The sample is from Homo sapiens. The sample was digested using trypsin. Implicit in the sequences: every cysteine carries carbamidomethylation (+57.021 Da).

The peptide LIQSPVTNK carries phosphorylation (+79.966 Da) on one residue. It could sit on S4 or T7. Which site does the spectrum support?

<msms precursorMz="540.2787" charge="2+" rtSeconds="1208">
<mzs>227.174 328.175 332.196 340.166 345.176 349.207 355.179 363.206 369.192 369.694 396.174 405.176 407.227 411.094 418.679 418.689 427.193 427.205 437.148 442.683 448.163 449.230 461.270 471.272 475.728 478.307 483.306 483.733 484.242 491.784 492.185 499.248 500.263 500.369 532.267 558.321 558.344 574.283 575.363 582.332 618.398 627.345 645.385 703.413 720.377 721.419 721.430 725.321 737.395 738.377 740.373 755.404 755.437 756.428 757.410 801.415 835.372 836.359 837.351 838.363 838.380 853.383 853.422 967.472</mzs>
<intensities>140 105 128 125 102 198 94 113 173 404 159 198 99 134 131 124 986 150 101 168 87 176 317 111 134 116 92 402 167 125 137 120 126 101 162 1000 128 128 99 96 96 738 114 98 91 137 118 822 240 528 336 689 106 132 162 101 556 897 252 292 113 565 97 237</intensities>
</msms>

S4 fits y4 at 461.270 and y5 at 558.321; the alternative, T7, fails to. Position of the modification: S4. Written out: LIQS(ph)PVTNK.

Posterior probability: 99%
Matched peaks: 227.174 = b2; 345.176 = y3-NH3; 418.679 = y7-NH3++; 427.193 = y7++; 461.270 = y4; 483.733 = y8++; 492.185 = internal-QS(ph)PV; 558.321 = y5; 627.345 = y6-H3PO4; 721.419 = b7-H3PO4; 725.321 = y6; 755.404 = y7-H3PO4; 835.372 = y7-H2O; 836.359 = y7-NH3; 853.383 = y7